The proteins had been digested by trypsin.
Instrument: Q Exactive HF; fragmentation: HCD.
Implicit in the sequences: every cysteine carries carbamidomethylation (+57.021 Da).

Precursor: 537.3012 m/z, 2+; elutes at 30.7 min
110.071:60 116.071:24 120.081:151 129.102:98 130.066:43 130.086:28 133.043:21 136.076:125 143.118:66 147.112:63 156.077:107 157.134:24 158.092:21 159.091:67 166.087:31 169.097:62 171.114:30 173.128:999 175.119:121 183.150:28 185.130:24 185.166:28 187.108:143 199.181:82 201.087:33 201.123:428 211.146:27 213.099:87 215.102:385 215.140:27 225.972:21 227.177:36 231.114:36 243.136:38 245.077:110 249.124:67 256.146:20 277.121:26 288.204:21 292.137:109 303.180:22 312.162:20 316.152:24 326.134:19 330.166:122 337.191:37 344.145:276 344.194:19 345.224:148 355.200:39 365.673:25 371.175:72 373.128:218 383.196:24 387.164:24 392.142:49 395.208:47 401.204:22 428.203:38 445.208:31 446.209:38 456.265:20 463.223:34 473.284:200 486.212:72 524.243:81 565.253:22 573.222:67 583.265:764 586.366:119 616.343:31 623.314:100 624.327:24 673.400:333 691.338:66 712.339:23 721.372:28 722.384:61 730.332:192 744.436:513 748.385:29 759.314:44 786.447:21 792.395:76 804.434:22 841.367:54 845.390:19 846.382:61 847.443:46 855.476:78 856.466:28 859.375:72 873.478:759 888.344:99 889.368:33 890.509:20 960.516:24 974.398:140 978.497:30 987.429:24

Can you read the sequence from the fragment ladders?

Neutral mass 1072.588 Da (precursor m/z 537.3012, 2+).

The y ladder begins at 19.018 (water plus a proton) and is read from the C-terminus:
y1 175.119: +156.101 = R
y2 288.204: +113.085 = L/I
y3 345.224: +57.020 = G
y4 473.284: +128.060 = Q
y5 586.366: +113.082 = L/I
y6 673.400: +87.034 = S
y7 744.436: +71.036 = A
y8 873.478: +129.042 = E
From the final y ion to the full peptide (MH+): 200.12 = a gap (could be L/I + S, or T + V, in either order)

b ladder as read from the N-terminus, with a proton (1.007) as the base:
b2 201.123: +200.116 = a gap (could be L/I + S, or T + V, in either order)
b3 330.166: +129.043 = E
b4 401.204: +71.038 = A

Combined: [gap 200.116]EASLQGLR. These steps give only the mass of each gap. L = Leu or Ile.

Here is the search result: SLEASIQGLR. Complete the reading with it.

Gap 200.116 -> SL (200.116)
Total: 1072.588 Da calculated, 1072.588 Da from the precursor.

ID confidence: 99%
Fragment assignments: {"173.128": "a2", "873.478": "y8", "744.436": "y7", "201.123": "b2", "673.400": "y6", "473.284": "y4", "345.224": "y3", "330.166": "b3", "175.119": "y1", "586.366": "y5", "855.476": "y8-H2O", "143.118": "int(GL-CO)", "243.136": "int(LE)", "201.087": "int(EA)", "171.114": "int(GL)", "215.140": "int(LE-CO)", "383.196": "b4-H2O", "401.204": "b4", "288.204": "y2", "158.092": "y1-NH3"}